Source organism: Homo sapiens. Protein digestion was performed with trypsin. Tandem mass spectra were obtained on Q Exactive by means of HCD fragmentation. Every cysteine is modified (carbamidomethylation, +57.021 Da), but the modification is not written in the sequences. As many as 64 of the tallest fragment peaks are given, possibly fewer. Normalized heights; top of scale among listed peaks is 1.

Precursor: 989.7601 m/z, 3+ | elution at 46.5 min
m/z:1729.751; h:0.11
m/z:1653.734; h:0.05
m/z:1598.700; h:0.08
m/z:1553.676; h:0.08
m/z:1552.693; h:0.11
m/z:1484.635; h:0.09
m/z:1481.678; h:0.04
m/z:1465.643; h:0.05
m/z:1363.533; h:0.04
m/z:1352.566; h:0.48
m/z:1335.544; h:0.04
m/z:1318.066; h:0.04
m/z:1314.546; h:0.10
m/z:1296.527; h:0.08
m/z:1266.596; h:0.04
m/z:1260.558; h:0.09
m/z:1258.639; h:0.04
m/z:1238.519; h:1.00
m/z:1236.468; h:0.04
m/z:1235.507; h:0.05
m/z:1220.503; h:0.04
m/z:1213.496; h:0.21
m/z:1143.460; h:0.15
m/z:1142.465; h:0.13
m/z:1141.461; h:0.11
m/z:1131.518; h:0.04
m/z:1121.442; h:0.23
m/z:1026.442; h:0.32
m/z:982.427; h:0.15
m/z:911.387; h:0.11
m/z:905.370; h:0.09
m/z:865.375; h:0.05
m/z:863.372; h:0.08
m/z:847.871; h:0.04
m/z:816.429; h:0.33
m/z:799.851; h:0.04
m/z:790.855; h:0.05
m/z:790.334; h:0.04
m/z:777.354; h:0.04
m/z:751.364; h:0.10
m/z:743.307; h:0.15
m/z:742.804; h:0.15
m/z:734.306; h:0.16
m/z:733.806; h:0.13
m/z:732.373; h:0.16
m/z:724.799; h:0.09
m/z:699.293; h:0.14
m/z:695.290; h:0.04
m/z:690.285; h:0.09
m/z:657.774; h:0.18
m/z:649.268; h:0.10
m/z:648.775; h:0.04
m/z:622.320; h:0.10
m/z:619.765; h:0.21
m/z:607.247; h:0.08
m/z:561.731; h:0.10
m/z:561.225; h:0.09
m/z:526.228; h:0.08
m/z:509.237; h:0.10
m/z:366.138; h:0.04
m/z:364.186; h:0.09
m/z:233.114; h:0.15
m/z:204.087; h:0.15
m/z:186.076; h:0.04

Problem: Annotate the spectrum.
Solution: 233.11 -> y2 +DV, 863.37 -> y7, 1026.44 -> y8 +Y, 1141.46 -> y9 +D, 1238.52 -> y10 +P, 619.77 -> y10++, 1352.57 -> y11 +N, 1465.64 -> y12 +L, 1552.69 -> y13 +S, 1653.73 -> y14 +T, 509.24 -> b4, 622.32 -> b5 +L, 751.36 -> b6 +E, 911.39 -> b7 +C, 982.43 -> b8 +A, 1142.47 -> b9 +C, 1213.50 -> b10 +A, 607.25 -> b10++, 1314.55 -> b11 +T, 657.77 -> b11++, 1729.75 -> b15, 865.38 -> b15++, 1220.50 -> y10-H2O, 1335.54 -> y11-NH3, 724.80 -> y12-NH3++, 1296.53 -> b11-H2O, 648.78 -> b11-H2O++, 699.29 -> b12-H2O++, 1484.64 -> b13-H2O, 742.80 -> b13-H2O++, 790.33 -> internal-PDYREE, 743.31 -> b13-H2O++ M+1, 1143.46 -> b9 M+1

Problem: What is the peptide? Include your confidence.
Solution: LEEHLECACATTSLNPDYREEDTDV
Est. probability: 99%